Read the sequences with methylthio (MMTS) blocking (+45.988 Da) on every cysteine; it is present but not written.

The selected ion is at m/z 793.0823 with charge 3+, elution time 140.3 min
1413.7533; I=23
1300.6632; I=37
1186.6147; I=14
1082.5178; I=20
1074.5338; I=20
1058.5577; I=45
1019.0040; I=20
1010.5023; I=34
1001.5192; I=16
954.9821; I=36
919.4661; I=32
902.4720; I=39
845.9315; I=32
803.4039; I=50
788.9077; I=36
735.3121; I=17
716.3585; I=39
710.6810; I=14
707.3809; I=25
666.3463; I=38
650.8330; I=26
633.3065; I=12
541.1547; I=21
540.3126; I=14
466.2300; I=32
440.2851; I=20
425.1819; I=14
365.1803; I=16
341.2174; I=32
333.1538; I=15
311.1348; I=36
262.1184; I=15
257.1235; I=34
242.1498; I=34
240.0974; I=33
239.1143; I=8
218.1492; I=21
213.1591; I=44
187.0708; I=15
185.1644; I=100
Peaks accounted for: 365.1803 -> y2; 466.2300 -> y3; 666.3463 -> y5; 803.4039 -> y6; 902.4720 -> y7; 1058.5577 -> y9; 1186.6147 -> y10; 1300.6632 -> y11; 650.8330 -> y11^2; 1413.7533 -> y12; 707.3809 -> y12^2; 788.9077 -> y13^2; 845.9315 -> y14^2; 919.4661 -> y15^2; 954.9821 -> y16^2; 1019.0040 -> y17^2; 213.1591 -> b2; 341.2174 -> b3; 540.3126 -> b5; 1010.5023 -> y17-NH3^2; 1074.5338 -> y18-NH3^2; 185.1644 -> a2; 242.1498 -> int LQ; 257.1235 -> int QQ; 262.1184 -> int FN; 333.1538 -> int AFN; 425.1819 -> int FNY
Sequences that fit:
1. VLQQAFNYLNQGVVHSITW(+31.99)K 90%
Mods: dioxidation on W19
Chemical formula: C109H165N29O31
Calculated mass: 2376.2226 Da
Mass error: +1.0 ppm
Intensity explained: 76%
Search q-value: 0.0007
Source protein: Importin-8 (IPO8, O15397)
Position in protein: 322-341
Order not shown by the fragments: V1-L2, G12-V13, S16-I17, W19-K20

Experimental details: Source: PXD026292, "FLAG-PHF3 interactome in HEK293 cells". Organism(s): Homo sapiens. Sample conditions: strain: HEK293T; material: cells (anti-FLAG immunoprecipitate); time: 48 h after transfection; extract: glycine eluate, trypsin digest. Cleaved with trypsin. Mass spectrometer: Q Exactive. Fragmentation method: HCD.